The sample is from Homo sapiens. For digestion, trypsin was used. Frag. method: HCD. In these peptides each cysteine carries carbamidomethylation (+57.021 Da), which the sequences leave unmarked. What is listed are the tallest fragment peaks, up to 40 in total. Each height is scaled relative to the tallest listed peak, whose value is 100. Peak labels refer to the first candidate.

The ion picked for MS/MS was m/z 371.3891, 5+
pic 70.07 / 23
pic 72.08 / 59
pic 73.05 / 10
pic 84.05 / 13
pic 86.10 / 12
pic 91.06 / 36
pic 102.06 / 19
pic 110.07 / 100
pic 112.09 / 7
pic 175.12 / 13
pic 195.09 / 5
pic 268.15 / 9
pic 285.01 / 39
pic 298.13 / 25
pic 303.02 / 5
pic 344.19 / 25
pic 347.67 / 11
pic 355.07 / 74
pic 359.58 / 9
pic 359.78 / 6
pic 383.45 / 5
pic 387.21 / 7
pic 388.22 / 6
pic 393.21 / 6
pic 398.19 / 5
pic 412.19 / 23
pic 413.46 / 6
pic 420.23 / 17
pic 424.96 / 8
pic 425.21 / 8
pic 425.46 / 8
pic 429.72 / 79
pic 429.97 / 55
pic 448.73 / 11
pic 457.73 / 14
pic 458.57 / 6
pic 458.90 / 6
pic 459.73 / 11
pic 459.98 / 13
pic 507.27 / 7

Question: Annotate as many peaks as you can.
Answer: y1 (175.12), y5^3 (268.15), y7^3 (344.19), y8^3 (387.21), y9^3 (420.23), y10^3 (458.57), b2 (195.09), b5^2 (298.13), b6^2 (347.67), b7^2 (412.19), y5-NH3^2 (393.21), y6-NH3^2 (457.73), y7-NH3^2 (507.27), imm(V) (72.08), imm(E-H2O) (84.05), imm(E) (102.06), imm(H) (110.07), imm(R-NH3) (112.09), y10^3 M+1 (458.90)

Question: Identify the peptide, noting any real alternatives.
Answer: HGERDVEVERWRER
Assignment confidence: 0.99